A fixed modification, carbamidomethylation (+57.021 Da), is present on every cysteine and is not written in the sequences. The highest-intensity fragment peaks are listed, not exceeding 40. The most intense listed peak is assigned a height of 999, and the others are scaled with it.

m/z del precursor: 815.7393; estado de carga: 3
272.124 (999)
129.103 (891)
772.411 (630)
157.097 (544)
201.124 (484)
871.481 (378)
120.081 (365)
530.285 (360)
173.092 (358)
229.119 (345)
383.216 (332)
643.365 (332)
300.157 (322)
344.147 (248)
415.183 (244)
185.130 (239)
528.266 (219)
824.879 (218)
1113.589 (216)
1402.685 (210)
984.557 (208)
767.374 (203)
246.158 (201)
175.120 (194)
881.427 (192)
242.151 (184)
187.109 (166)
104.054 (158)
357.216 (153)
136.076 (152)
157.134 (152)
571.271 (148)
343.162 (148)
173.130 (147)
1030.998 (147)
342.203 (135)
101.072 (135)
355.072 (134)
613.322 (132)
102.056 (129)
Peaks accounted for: 102.06 (imm. E); 104.05 (imm. M); 120.08 (imm. F); 129.10 (a(2)); 157.10 (b(2)); 157.13 (internal-AL-CO); 175.12 (y(1)); 185.13 (internal-AL); 201.12 (internal-DL-CO); 229.12 (internal-DL); 246.16 (y(2)); 272.12 (b(3)); 300.16 (internal-LDA); 342.20 (internal-LLD); 344.15 (internal-DLD); 383.22 (y(3)); 415.18 (internal-DLDA); 530.29 (y(4)); 571.27 (b(6)); 643.37 (y(5)); 767.37 (y(13)²⁺); 772.41 (y(6)); 824.88 (y(14)²⁺); 871.48 (y(7)); 881.43 (y(15)²⁺); 984.56 (y(8)); 1031.00 (y(18)²⁺); 1113.59 (y(9)); 1402.69 (y(12))
First choice: GVDLDALLDMSSDELVELFHAR (99%)
PTMs: none; Elemental formula: C106H169N27O37S; Calculated mass: 2444.1893 Da; Precursor mass error: +2.8 ppm; Matched intensity: 83%; Bonds covered: 17 of 21; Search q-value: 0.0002; Residues whose order the peaks leave open: G1-V2, D5-A6, S11-D13

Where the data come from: Sample origin: Marchantia polymorpha. Peptides were generated by digestion with trypsin. The instrument was Q Exactive, and the fragmentation method was HCD.